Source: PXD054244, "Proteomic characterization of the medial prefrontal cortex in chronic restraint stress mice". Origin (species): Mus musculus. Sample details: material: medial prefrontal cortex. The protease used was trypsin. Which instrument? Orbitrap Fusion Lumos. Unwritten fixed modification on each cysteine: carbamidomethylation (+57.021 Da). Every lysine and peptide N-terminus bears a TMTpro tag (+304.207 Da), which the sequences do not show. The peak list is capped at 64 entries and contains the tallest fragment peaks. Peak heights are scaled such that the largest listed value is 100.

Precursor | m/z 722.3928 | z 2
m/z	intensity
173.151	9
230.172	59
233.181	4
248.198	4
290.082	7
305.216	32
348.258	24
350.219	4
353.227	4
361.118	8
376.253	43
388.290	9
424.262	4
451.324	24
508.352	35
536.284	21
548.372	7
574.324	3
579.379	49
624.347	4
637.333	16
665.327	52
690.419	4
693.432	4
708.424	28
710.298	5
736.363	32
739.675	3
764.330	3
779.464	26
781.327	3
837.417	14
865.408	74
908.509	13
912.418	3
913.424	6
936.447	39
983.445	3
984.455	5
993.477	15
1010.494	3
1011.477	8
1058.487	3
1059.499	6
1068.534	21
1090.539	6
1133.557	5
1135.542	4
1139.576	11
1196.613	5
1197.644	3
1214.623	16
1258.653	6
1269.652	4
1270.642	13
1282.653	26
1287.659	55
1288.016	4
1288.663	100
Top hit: ACEAEAGK
Probability: 99%
Molecular formula: C48[13C]14H104N12[15N]4O20S
Calculated monoisotopic mass: 1442.7685 Da
Precursor mass error: +1.8 ppm
Explained intensity: 54%
Backbone bonds with an ion: 7 of 7
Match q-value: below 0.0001
Organism: Mus musculus
Measured neutral mass: 1442.771 Da
Stretches of unproven order: none
Explained peaks: [(290.08, "internal CE"), (305.22, "intact tag"), (348.26, "a1"), (361.12, "internal CEA"), (376.25, "b1"), (451.32, "y1"), (536.28, "b2"), (579.38, "y3"), (637.33, "a3"), (665.33, "b3"), (690.42, "y4-H2O"), (708.42, "y4"), (736.36, "b4"), (779.46, "y5"), (837.42, "a5"), (865.41, "b5"), (908.51, "y6"), (936.45, "b6"), (993.48, "b7"), (1068.53, "y7")]